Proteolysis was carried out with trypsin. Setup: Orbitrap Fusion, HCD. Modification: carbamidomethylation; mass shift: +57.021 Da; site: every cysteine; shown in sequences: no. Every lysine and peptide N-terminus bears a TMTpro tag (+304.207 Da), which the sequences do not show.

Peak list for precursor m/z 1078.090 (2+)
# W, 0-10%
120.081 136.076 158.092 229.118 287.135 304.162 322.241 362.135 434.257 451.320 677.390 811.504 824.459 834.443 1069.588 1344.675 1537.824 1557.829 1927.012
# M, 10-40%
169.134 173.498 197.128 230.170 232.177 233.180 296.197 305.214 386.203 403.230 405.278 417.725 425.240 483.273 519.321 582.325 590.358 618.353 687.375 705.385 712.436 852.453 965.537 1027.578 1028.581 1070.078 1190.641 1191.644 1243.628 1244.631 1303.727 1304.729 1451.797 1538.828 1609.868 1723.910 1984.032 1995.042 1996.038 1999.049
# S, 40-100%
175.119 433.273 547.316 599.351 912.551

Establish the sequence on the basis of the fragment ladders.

Precursor at m/z 1078.090 and 2+, hence neutral mass 2154.165 Da.

Stepping through the y ions from the C-terminus, beginning from water plus a proton (19.018):
y1 175.119: +156.101 = R
y2 304.162: +129.043 = E
y3 403.230: +99.068 = V
y5 599.351: +196.121 = a gap that could be P + V
y6 712.436: +113.085 = L/I
y7 811.504: +99.068 = V
y8 912.551: +101.047 = T
y9 1027.578: +115.027 = D
y10 1190.641: +163.063 = Y
y11 1303.727: +113.086 = L/I
y13 1537.824: +234.097 = a gap that could be A + Y, or F + S, or H + P
From the last y ion up to MH+: 617.35 = unidentified residues

b ions, from the N-terminus, starting at a proton (1.007):
b1 433.273: +432.266 = Q with the terminal +304.21
b2 547.316: +114.043 = N
b3 618.353: +71.037 = A
b4 705.385: +87.032 = S
b5 852.453: +147.068 = F
b6 965.537: +113.084 = L/I
b8 1243.628: +278.091 = a gap that could be D + Y, or F + M, or M + M(+15.99)
b9 1344.675: +101.047 = T

What the steps support is QNASFLYDTVL[gap 196.121]VER; they leave the rest open. L = Leu or Ile.

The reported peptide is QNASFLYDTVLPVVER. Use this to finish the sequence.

- PV: calculated 196.121, observed 196.121
Its calculated mass is 2154.165 Da, and the precursor gives 2154.165.

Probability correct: 99%
Fragment matches: 912.551 y8 | 433.273 b1 | 175.119 y1 | 599.351 y5 | 547.316 b2 | 618.353 b3 | 705.385 b4 | 405.278 a1 | 852.453 b5 | 305.214 tag ion | 197.128 internal PV | 582.325 y5-NH3 | 965.537 b6 | 1538.828 b11-H2O | 712.436 y6 | 590.358 a3 | 1028.581 y9 M+1 | 1244.631 b8 M+1 | 169.134 internal PV-CO | 296.197 internal PVV | 1027.578 y9 | 1190.641 y10 | 386.203 y3-NH3 | 1243.628 b8 | 403.230 y3 | 1303.727 y11 | 425.240 internal PVVE | 519.321 a2 | 687.375 b4-H2O | 136.076 Y immonium | 229.118 internal VE | 834.443 b5-H2O | 824.459 a5 | 677.390 a4 | 158.092 y1-NH3 | 1344.675 b9 | 811.504 y7 | 304.162 y2 | 1537.824 y13 | 287.135 y2-NH3 | 120.081 F immonium